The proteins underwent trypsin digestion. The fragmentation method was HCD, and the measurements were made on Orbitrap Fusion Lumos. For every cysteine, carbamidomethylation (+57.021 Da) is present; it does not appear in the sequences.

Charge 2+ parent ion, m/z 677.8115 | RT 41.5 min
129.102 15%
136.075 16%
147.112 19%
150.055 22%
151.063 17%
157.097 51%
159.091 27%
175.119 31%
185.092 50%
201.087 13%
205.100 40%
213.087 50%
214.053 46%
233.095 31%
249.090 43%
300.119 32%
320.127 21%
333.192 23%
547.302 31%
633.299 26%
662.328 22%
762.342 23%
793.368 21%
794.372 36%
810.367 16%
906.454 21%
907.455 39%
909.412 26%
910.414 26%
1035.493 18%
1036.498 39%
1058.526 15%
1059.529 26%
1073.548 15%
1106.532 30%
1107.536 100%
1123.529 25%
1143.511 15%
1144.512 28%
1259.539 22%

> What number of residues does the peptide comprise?
Peptide length = 11 residues.

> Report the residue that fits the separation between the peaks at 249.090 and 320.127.
For a gap of 71.037, the match is alanine (A), with residue mass 71.037.

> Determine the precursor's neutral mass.
Taking the proton mass 1.00728 off the m/z and then multiplying by 2 gives 1353.608 Da.

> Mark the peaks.
y1 +R at 175.119, y4 +MLQ at 547.302, y5 +D at 662.328, y6 +M at 793.368, y7 +L at 906.454, y8 +E at 1035.493, y9 +A at 1106.532, b2 +TM[Oxidation] at 249.090, b3 +A at 320.127, b2-CH4SO at 185.092

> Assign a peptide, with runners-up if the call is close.
1. TM[Oxidation]AELMDMLQR (0.99)

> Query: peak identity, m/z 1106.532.
m/z 1106.532 corresponds to y9, i.e. the last 9 residues (AELMDMLQR), charge 1+.

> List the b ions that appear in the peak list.
b2 and b3.

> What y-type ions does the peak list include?
y1, y4, y5, y6, y7, y8 and y9.

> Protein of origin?
LysR family transcriptional regulator (CLI71_04070, A0A2A6EG94), residues 127 to 137 (shared; other genes: 7).